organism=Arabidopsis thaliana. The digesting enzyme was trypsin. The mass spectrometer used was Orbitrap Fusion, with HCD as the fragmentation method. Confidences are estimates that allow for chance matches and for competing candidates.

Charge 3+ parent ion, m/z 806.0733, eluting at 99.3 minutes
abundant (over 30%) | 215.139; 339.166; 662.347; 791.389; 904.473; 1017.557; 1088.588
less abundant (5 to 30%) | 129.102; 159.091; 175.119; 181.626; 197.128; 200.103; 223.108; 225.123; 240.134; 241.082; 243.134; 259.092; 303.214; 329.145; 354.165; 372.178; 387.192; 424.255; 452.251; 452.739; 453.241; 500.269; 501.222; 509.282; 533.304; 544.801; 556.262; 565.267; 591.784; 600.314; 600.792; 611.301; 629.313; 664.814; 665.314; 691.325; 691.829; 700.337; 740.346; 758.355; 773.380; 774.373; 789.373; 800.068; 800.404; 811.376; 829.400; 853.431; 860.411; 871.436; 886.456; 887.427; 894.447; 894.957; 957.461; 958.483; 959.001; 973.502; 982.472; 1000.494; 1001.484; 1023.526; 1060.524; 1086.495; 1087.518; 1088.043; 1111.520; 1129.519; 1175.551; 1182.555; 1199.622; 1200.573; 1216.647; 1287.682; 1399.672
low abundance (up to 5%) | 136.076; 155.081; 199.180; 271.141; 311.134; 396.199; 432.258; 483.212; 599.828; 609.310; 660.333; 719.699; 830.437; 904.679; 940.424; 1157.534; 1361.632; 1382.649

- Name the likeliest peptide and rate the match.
  1. EIEEKELEEAQALLEETEKR | firm

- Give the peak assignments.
  m/z 175.12: y1
m/z 200.10: internal-AQ
m/z 215.14: a2
m/z 225.12: b2-H2O
m/z 241.08: internal-EE-H2O
m/z 243.13: b2
m/z 259.09: internal-EE
m/z 271.14: internal-AQA
m/z 303.21: y2
m/z 311.13: internal-EAQ-H2O
m/z 329.15: internal-EAQ
m/z 354.17: b3-H2O
m/z 372.18: b3
m/z 387.19: y6-H2O++
m/z 396.20: y6++
m/z 432.26: y3
m/z 452.74: y7++
m/z 453.24: y7++ 13C
m/z 483.21: b4-H2O
m/z 500.27: internal-IEEK
m/z 501.22: b4
m/z 509.28: y8++
m/z 533.30: y4
m/z 544.80: y9++
m/z 556.26: b9-H2O++
m/z 565.27: b9++
m/z 591.78: b10-H2O++
m/z 599.83: y10-H2O++
m/z 600.31: y10-NH3++
m/z 600.79: b10++
m/z 611.30: b5-H2O
m/z 629.31: b5
m/z 662.35: y5
m/z 664.81: b11++
m/z 665.31: b11++ 13C
m/z 691.33: b12-H2O++
m/z 691.83: b12-H2O++ 13C
m/z 700.34: b12++
m/z 740.35: b6-H2O
m/z 758.36: b6
m/z 791.39: y6
m/z 800.07: prec-H2O+++
m/z 800.40: prec-NH3+++
m/z 853.43: b7-H2O
m/z 871.44: b7
m/z 886.46: y7-H2O
m/z 894.45: y15++
m/z 904.47: y7
m/z 982.47: b8-H2O
m/z 1000.49: b8
m/z 1017.56: y8
m/z 1088.59: y9
m/z 1111.52: b9-H2O
m/z 1129.52: b9
m/z 1182.56: b10-H2O
m/z 1199.62: y10-NH3
m/z 1200.57: b10
m/z 1216.65: y10
m/z 1287.68: y11
m/z 1399.67: b12

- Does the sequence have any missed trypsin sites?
  2, after K5 and K19.

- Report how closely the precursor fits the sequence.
  Theoretical m/z 806.0745; mass error -1.5 ppm.

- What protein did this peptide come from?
  Eukaryotic translation initiation factor 3 subunit A (TIF3A1, Q9LD55), residues 623 to 642; it is shared, with other genes numbering 3.